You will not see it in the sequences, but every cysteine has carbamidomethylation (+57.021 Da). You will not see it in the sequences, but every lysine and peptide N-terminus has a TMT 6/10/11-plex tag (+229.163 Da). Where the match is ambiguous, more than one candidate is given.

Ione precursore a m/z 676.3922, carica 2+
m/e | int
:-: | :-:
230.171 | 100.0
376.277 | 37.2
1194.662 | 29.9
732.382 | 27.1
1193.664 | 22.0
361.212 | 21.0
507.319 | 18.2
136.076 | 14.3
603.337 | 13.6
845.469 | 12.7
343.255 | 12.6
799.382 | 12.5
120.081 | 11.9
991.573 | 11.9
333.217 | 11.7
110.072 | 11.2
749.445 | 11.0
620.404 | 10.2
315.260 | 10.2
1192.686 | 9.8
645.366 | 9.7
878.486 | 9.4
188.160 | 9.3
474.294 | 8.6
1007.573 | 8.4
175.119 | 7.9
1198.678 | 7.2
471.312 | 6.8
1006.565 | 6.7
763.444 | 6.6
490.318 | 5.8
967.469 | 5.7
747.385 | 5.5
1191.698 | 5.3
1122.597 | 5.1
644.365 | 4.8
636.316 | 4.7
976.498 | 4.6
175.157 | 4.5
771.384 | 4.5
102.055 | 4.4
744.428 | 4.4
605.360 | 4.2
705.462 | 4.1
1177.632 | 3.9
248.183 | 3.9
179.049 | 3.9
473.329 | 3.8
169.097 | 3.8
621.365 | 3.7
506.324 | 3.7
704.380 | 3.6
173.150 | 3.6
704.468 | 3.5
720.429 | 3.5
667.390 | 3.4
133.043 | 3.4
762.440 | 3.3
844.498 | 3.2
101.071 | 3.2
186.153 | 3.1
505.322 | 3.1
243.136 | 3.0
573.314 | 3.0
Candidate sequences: {"MLEEIMK": "99%"}
PTMs: only the fixed ones
Elemental formula: C54[13C]8H108N10[15N]2O16S2
Calculated mass: 1350.7657 Da
Matched intensity: 49%
Precursor neutral mass: 1350.770 Da
Interpreted peaks: imm(E) 102.055 | cleaved tag 230.171 | a1 333.217 | b1 361.212 | y1 376.277 | b2 474.294 | y2 507.319 | b3 603.337 | y3 620.404 | p-H2O++ 667.390 | b4 732.382 | y4 749.445 | b5 845.469 | y5 878.486 | b6 976.498 | y6 991.573

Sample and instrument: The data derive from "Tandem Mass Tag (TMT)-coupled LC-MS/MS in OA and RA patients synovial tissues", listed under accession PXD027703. The sample originates from Homo sapiens. Sample details: run type: fraction series; material: synovial tissue; mixed groups: rheumatoid arthritis pools and osteoarthritis pools; extract: high pH reversed-phase peptide fraction. The protein sample was treated with trypsin for digestion. Note that the data were acquired on Q Exactive with HCD fragmentation.